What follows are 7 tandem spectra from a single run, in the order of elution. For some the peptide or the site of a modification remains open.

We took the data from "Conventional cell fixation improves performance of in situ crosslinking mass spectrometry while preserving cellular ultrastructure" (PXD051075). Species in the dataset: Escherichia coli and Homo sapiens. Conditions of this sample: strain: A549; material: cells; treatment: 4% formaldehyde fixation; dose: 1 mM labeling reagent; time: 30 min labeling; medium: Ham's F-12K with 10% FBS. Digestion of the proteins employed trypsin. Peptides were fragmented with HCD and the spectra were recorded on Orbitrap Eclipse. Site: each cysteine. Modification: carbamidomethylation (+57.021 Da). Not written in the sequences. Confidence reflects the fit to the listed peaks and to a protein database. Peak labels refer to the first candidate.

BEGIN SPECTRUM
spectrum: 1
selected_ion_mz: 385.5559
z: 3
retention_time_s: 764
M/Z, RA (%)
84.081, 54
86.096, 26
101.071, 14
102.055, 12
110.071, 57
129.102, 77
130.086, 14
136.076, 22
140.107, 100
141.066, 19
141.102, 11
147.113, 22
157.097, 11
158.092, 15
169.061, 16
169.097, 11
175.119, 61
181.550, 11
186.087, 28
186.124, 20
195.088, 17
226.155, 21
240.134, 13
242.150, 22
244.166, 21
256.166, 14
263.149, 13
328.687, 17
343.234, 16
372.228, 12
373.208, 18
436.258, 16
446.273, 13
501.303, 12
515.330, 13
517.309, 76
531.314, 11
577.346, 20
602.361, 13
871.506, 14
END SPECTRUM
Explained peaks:
m/z 373.208: y3
m/z 501.303: y4
m/z 186.087: b2
m/z 242.150: y4-H2O(2+)
m/z 169.061: b2-NH3
m/z 158.092: a2
m/z 84.081: K-NH3 immonium
m/z 102.055: E immonium
Assignment: ANVGAGK[+56.0262]KPKE, outside chance

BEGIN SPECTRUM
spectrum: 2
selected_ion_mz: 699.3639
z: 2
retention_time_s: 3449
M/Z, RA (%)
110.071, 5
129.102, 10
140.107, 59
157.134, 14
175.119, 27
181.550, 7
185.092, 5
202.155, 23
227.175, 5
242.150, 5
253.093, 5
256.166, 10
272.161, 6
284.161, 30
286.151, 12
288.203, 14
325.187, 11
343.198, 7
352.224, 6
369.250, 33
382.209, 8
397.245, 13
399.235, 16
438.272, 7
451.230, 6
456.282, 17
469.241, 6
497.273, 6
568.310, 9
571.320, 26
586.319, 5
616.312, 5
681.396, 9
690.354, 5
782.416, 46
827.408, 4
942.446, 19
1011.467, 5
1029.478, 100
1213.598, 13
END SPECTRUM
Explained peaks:
m/z 175.119: y1
m/z 288.203: y2
m/z 571.320: y5
m/z 782.416: y7
m/z 942.446: y8
m/z 1029.478: y9
m/z 1213.598: y10
m/z 369.250: b2
m/z 456.282: b3
m/z 616.312: b4
m/z 827.408: b6
m/z 399.235: y3-H2O
m/z 1011.467: y9-H2O
m/z 352.224: b2-NH3
m/z 438.272: b3-H2O
m/z 157.134: a1
m/z 690.354: parent-H2O(2+)
m/z 272.161: internal K[+56.0262]S
Assignment: K[+56.0262]K[+56.0262]SCPNPGEIR, favoured / [+56.0262]-KK[+56.0262]SCPNPGEIR, outside chance
Positional isomers that this scan does not fully resolve.

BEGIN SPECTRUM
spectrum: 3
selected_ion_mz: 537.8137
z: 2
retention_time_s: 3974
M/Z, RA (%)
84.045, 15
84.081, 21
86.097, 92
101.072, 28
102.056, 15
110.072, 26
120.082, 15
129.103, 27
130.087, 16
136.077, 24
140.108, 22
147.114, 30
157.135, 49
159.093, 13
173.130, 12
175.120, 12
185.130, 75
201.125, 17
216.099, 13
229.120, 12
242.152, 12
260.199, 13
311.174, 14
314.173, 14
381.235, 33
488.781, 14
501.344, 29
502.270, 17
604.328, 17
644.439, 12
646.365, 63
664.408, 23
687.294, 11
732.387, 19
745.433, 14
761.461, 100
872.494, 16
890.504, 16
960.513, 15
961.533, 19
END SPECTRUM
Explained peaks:
m/z 147.114: y1
m/z 260.199: y2
m/z 501.344: y4
m/z 664.408: y5
m/z 761.461: y6
m/z 381.235: y6(2+)
m/z 890.504: y7
m/z 185.130: b2
m/z 314.173: b3
m/z 129.103: y1-H2O
m/z 130.087: y1-NH3
m/z 872.494: y7-H2O
m/z 157.135: a2
m/z 242.152: internal GK[+56.0262]
m/z 502.270: internal PYGK[+56.0262]
m/z 84.045: E-H2O immonium
m/z 84.081: K-NH3 immonium
m/z 86.097: L/I immonium
m/z 102.056: E immonium
m/z 136.077: Y immonium
Assignment: LAEPYGK[+56.0262]IK, probable

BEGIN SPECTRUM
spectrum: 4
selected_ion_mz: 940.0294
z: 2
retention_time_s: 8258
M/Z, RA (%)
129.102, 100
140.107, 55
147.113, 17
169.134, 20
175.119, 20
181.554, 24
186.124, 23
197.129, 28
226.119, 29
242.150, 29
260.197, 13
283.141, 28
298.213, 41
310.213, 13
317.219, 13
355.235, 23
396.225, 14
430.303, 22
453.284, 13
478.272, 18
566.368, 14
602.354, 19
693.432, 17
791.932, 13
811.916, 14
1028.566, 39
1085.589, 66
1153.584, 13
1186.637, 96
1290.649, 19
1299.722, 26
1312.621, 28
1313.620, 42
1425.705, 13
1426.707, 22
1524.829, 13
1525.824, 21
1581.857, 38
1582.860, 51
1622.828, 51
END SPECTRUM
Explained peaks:
m/z 147.113: y1
m/z 260.197: y2
m/z 317.219: y3
m/z 430.303: y4
m/z 602.354: y6
m/z 1028.566: y10
m/z 1085.589: y11
m/z 1186.637: y12
m/z 1299.722: y13
m/z 1524.829: y15
m/z 1581.857: y16
m/z 298.213: b2
m/z 355.235: b3
m/z 693.432: b6
m/z 129.102: y1-H2O
m/z 283.141: internal GPQ
m/z 396.225: internal GPQI
m/z 1525.824: y15+i
m/z 1582.860: y16+i
Assignment: LK[+56.0262]GPQITGPSLEGDLGLK, probable

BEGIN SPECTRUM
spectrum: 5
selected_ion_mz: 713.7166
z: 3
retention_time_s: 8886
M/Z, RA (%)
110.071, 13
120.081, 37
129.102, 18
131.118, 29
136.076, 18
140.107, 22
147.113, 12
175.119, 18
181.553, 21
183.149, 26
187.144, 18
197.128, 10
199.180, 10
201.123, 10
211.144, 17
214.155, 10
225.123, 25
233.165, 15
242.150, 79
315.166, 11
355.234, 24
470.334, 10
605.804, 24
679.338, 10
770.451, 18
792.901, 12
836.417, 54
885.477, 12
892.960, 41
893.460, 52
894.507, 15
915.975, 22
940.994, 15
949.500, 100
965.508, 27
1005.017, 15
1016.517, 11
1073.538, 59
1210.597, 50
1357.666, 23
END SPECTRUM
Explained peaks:
m/z 175.119: y1
m/z 770.451: y6
m/z 885.477: y7
m/z 1016.517: y8
m/z 1073.538: y9
m/z 1210.597: y10
m/z 605.804: y10(2+)
m/z 1357.666: y11
m/z 679.338: y11(2+)
m/z 792.901: y13(2+)
m/z 836.417: y14(2+)
m/z 892.960: y15(2+)
m/z 949.500: y16(2+)
m/z 242.150: b2
m/z 355.234: b3
m/z 940.994: y16-NH3(2+)
m/z 1005.017: y17-NH3(2+)
m/z 225.123: b2-NH3
m/z 214.155: a2
m/z 197.128: internal PV
m/z 201.123: internal LS
m/z 315.166: internal LSN
m/z 110.071: H immonium
m/z 120.081: F immonium
m/z 893.460: y15(2+)+i
Assignment: LQLLSNLFHGMDK[+56.0262]NTPVR, uncertain

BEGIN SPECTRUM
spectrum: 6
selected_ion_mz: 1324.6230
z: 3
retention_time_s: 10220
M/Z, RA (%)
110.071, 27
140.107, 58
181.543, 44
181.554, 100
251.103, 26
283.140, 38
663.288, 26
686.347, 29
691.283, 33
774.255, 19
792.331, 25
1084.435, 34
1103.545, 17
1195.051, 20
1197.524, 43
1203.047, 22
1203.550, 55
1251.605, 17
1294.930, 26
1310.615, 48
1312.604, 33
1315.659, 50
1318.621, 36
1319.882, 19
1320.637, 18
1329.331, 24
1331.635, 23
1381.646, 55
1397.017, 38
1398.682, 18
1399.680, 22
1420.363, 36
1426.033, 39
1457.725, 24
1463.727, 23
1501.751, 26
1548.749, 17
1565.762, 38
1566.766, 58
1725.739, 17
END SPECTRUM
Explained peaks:
m/z 1725.739: y17
m/z 1203.047: y23(2+)
m/z 691.283: b6
m/z 792.331: b7
m/z 1084.435: b9
m/z 1197.524: b10
m/z 1310.615: b11
m/z 1381.646: b12
m/z 1565.762: b13
m/z 1548.749: b13-NH3
m/z 251.103: a2
m/z 663.288: a6
m/z 283.140: internal PGQ
m/z 110.071: H immonium
m/z 1203.550: y23(2+)+i
m/z 1566.766: b13+i
Assignment: DYFGAHTYELLAK[+56.0262]PGQFIHTNWTGHGGTVSSSSYNA via the M+2 peak, uncertain

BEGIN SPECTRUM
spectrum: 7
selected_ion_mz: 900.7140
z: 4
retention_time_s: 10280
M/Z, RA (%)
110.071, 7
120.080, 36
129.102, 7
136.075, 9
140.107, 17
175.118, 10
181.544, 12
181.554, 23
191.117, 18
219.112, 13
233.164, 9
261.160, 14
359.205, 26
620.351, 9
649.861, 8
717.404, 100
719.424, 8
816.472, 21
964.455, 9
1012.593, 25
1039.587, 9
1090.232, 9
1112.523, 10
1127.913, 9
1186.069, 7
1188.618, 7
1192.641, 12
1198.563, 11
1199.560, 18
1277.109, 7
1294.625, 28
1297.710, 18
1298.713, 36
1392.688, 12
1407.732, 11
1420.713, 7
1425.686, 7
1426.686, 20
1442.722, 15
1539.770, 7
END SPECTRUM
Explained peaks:
m/z 175.118: y1
m/z 620.351: y5
m/z 717.404: y6
m/z 359.205: y6(2+)
m/z 816.472: y7
m/z 1012.593: y9
m/z 1442.722: y13
m/z 1188.618: y21(2+)
m/z 1127.913: y29(3+)
m/z 219.112: b2
m/z 1294.625: b22(2+)
m/z 1392.688: b24(2+)
m/z 191.117: a2
m/z 110.071: H immonium
m/z 120.080: F immonium
Assignment: FANDENVK[+56.0262]HISCPLLILHAEDDPVVPFQLGR, outside chance